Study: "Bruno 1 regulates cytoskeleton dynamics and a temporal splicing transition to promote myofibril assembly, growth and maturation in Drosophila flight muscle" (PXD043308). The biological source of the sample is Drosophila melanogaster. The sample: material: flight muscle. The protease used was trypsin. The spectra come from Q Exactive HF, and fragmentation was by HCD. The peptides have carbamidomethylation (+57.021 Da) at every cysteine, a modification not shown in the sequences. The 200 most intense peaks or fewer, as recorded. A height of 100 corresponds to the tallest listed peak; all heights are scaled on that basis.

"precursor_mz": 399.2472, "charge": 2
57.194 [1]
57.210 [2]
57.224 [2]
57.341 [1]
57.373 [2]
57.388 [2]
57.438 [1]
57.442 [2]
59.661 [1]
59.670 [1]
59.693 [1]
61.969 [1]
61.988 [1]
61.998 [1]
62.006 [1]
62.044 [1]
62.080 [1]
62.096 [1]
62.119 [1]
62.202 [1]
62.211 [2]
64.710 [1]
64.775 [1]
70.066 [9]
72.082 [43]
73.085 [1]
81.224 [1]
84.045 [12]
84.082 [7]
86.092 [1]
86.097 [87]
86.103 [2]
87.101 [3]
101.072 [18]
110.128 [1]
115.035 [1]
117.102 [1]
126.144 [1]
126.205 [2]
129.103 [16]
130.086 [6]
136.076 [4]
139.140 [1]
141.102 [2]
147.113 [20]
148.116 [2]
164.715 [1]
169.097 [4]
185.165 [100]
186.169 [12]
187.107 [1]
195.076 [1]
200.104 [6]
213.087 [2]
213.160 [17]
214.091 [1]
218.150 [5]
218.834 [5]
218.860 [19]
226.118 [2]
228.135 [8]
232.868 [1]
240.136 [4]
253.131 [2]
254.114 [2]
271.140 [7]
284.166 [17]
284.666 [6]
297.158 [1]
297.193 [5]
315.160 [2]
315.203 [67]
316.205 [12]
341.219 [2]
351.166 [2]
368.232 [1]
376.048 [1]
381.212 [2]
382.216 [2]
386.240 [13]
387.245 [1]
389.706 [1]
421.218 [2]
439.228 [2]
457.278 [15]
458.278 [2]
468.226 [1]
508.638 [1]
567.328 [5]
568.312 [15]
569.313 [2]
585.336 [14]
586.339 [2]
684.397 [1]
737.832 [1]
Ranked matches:
* LVQAAPAK [very strong]
Modifications: none
Elemental formula: C36H64N10O10
Calculated mass: 796.4807 Da
Precursor mass error: -1.1 ppm
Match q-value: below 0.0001
Protein: NADH dehydrogenase (Ubiquinone) 13 kDa B subunit (ND-13B, Q9VTB4)
Organism: Drosophila melanogaster
Peak assignments:
P immonium 70.066
V immonium 72.082
V immonium M+1 73.085
Q-NH3 immonium 84.045
K-NH3 immonium 84.082
L/I immonium 86.097
L/I immonium M+1 87.101
Q immonium 101.072
y(1)-H2O 129.103
y(1)-NH3 130.086
internal AP-CO 141.102
y(1) 147.113
y(1) M+1 148.116
internal AP 169.097
a(2) 185.165
a(2) M+1 186.169
internal QA 200.104
b(2) 213.160
y(2) 218.150
internal VQ 228.135
internal AAP 240.136
internal QAA 271.140
y(3)-H2O 297.193
y(3) 315.203
y(3) M+1 316.205
b(3) 341.219
y(4)-H2O 368.232
y(4) 386.240
y(4) M+1 387.245
y(5) 457.278
y(5) M+1 458.278
y(6)-NH3 568.312
y(6)-NH3 M+1 569.313
y(6) 585.336
y(6) M+1 586.339